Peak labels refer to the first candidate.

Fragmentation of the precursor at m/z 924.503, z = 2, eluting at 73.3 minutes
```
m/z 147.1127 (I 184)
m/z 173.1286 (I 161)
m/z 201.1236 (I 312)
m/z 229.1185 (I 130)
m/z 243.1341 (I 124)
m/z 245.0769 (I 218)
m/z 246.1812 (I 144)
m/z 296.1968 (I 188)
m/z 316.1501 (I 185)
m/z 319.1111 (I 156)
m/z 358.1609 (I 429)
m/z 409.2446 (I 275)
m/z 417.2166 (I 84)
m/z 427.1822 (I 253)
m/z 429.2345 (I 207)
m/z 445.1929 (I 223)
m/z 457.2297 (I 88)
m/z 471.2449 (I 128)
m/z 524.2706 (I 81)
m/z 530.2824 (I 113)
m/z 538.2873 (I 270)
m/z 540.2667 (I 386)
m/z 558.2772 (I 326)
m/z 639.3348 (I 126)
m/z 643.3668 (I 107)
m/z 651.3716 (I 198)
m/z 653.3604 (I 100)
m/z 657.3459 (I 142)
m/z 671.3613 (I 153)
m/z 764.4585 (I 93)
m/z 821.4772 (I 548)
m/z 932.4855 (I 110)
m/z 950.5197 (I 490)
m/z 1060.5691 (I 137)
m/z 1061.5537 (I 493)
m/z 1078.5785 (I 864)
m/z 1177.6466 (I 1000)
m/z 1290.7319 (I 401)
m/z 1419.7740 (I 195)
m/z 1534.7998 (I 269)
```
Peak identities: 1177.6466 [y10]; 1078.5785 [y9]; 821.4772 [y7]; 1061.5537 [y9-NH3]; 950.5197 [y8]; 358.1609 [int LDE]; 1290.7319 [y11]; 540.2667 [b5-H2O]; 558.2772 [b5]; 201.1236 [b2]; 409.2446 [y3]; 538.2873 [y4]; 1534.7998 [y13]; 445.1929 [int SLDE]; 245.0769 [int DE]; 429.2345 [b4]; 651.3716 [y5]; 1419.7740 [y12]; 296.1968 [b3-H2O]; 316.1501 [int SLD]; 147.1127 [y1]; 173.1286 [a2]; 671.3613 [b6]; 246.1812 [y2]; 1060.5691 [y9-H2O]; 229.1185 [int LD]; 471.2449 [int LDEL]; 243.1341 [int EL]; 530.2824 [a5]; 643.3668 [a6]; 764.4585 [y6]; 457.2297 [int DELV]
First choice: LSLDELVQEGLLEYVK
ID confidence: confident, 99%
Modified residues: none
Elemental formula: C84H138N18O28
Share of listed intensity explained: 90%
Bond coverage: 14 of 15
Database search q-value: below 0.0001
Protein's organism: Cupriavidus necator
Neutral mass: 1846.991 Da
Residues the ladder does not order: L1-S2

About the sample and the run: The sample was obtained from Cupriavidus necator H16. Sample details: strain: H16 (DSM 428); genome: GCA_000009285.2; material: whole cells; setting: chemostat steady state; medium: minimal medium, ammonium limitation (fructose carbon source); dilution rate: 0.25 per hour. The protease used was trypsin. For these measurements the instrument was Q Exactive HF and fragmentation was done by HCD.